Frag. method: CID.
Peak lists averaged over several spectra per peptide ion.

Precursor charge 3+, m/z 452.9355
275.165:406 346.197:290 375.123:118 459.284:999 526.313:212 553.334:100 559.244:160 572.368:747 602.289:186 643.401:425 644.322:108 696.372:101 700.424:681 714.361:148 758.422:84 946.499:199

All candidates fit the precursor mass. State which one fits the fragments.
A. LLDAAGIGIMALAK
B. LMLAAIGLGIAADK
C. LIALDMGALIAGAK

Choice C (LIALDMGALIAGAK). Counting the matched b and y ions gives 0 for A, 0 for B and 9 for C.

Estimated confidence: very strong, 99%
Labelled peaks: 275.17 is y3; 346.20 is y4; 375.12 is int DMGA; 459.28 is y5; 526.31 is b5; 572.37 is y6; 643.40 is y7; 696.37 is b7-18; 700.42 is y8; 714.36 is b7; 946.50 is y10